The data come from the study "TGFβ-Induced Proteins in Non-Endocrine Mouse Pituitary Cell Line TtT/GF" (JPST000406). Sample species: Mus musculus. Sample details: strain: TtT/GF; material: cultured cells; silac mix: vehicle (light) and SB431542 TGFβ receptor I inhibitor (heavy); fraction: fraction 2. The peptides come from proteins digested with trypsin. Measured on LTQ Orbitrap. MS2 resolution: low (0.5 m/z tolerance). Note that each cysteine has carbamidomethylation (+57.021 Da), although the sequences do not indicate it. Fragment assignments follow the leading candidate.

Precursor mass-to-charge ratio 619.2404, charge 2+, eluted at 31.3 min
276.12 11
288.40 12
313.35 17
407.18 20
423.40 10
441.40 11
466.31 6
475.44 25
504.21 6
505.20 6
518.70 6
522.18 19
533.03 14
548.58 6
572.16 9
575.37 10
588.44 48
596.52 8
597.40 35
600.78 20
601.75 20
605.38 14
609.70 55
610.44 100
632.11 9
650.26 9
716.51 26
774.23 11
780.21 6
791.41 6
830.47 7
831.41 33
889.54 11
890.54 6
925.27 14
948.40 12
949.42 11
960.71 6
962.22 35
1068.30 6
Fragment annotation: y2 (313.35), y3 (441.40), y4 (588.44), y5 (716.51), y6 (831.41), y7 (962.22), b2 (276.12), b3 (407.18), b4 (522.18), b5 (650.26), b7 (925.27), y3-H2O (423.40), b4-H2O (504.21), b4-NH3 (505.20), b5-H2O (632.11), b6-NH3 (780.21), b8-NH3 (1068.30), prec-H2O(2+) (610.44)
Candidates: {"CDMDQFQCK[+6.0201]": "99%"}
Chemical formula: C42[13C]6H74N14O18S3
Monoisotopic mass: 1236.4669 Da
Mass error: -0.5 ppm
Bonds covered: 6 of 8
Neutral mass: 1236.466 Da
Residues the ladder does not order: C1-D2, C8-K9